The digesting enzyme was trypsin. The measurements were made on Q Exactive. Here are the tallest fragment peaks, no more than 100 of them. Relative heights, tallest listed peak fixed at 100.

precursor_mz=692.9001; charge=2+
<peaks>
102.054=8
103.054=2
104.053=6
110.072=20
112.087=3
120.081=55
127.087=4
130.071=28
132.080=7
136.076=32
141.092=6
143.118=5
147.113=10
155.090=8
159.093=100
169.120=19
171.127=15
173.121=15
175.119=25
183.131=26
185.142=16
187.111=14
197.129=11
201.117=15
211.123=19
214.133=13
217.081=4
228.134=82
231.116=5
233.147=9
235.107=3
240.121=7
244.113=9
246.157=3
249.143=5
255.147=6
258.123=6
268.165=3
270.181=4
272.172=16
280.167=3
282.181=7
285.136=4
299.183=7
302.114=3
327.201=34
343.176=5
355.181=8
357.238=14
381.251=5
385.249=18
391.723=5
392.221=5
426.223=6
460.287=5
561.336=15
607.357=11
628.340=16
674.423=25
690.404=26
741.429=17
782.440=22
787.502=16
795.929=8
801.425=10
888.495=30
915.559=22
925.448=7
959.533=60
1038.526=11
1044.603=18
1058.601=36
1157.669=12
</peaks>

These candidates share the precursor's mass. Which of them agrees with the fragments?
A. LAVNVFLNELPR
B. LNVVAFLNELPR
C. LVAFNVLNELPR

Answer: B
Matching b and y ions: 6 for A, 10 for B and 5 for C.

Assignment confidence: 99%
Explained peaks:
mz,ion
228.134,b2
959.533,y8
120.081,imm. F
1058.601,y9
327.201,b3
888.495,y7
175.119,y1
741.429,y6
272.172,y2
628.340,y5
1157.669,y10
102.054,imm. E
255.147,y2-NH3
270.181,internal VVA
112.087,imm. R-NH3